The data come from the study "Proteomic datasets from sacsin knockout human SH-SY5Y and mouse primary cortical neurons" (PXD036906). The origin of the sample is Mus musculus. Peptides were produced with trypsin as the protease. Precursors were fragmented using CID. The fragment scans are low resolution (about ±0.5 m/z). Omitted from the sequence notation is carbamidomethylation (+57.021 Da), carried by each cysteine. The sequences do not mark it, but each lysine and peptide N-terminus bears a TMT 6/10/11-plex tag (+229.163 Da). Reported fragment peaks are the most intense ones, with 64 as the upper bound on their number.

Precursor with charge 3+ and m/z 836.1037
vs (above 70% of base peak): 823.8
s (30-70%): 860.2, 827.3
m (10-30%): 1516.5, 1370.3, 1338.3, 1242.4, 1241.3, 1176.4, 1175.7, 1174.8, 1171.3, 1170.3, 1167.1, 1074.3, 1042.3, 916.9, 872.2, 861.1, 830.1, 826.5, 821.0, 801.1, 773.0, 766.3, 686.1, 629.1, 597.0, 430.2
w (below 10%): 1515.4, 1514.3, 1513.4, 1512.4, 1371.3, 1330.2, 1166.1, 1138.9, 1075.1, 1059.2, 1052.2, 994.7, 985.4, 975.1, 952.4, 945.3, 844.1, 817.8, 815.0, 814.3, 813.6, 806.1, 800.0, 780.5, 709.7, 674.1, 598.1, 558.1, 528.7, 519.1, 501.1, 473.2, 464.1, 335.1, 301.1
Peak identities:
y8: 860.2
y12++: 780.5
y14+++ +EV: 597.0
y15++ +T: 945.3
y16++ +V: 994.7
y17++ +E: 1059.2
b2 +CE: 519.1
b9++: 766.3
b10++ +D: 823.8
b12++ +GE: 916.9
b13++ +A: 952.4
b17++: 1167.1
y13-H2O++: 821.0
b10-H2O++: 815.0
y8 iso1: 861.1
Peptide call: CEVTEVNKLDGEASINNR, almost certain
Modifications: only the fixed ones; Formula: C98[13C]8H178N28[15N]2O37S; Matched intensity: 34%; Bonds covered: 10 of 17; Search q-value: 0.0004; Protein match: Activator of 90 kDa heat shock protein ATPase homolog 1 (Ahsa1, Q8BK64); Taxon: Mus musculus; Neutral mass: 2505.289 Da; Stretches of unproven order: E5-V6, N7-L9, G11-E12, S14-N17